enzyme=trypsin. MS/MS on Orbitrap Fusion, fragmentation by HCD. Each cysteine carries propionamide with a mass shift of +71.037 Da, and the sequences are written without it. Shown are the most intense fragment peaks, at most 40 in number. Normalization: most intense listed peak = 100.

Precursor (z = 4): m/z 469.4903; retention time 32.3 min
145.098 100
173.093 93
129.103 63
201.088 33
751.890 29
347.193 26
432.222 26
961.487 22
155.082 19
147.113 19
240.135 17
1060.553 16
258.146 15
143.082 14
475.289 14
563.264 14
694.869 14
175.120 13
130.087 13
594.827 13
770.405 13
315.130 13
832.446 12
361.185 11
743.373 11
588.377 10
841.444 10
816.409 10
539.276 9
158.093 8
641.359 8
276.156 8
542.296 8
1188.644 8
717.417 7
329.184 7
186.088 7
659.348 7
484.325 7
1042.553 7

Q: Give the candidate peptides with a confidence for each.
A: TAAENAEKVEDELKAEK (prob. 99%)

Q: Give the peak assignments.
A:
* 147.113 = y1+
* 276.156 = y2+
* 347.193 = y3+
* 475.289 = y4+
* 588.377 = y5+
* 717.417 = y6+
* 832.446 = y7+
* 961.487 = y8+
* 1060.553 = y9+
* 1188.644 = y10+
* 594.827 = y10++
* 659.348 = y11++
* 694.869 = y12++
* 751.890 = y13++
* 816.409 = y14++
* 173.093 = b2+
* 129.103 = y1-H2O+
* 130.087 = y1-NH3+
* 258.146 = y2-H2O+
* 329.184 = y3-H2O+
* 1042.553 = y9-H2O+
* 743.373 = y13-NH3++
* 155.082 = b2-H2O+
* 145.098 = a2+
* 143.082 = int. AA
* 158.093 = int. NA-CO
* 186.088 = int. NA
* 201.088 = int. AE
* 315.130 = int. AEN

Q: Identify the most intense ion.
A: Peak at m/z 145.098, assigned a2+: the first 2 residues (TA), charge 1+, minus CO.

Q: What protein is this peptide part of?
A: Leucine-rich repeat flightless-interacting protein 2 (LRRFIP2, Q9Y608), residues 663 to 679.

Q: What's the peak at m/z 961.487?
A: m/z 961.487 is y8+: the last 8 residues (EDELKAEK), charge 1+.

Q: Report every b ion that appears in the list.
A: b2.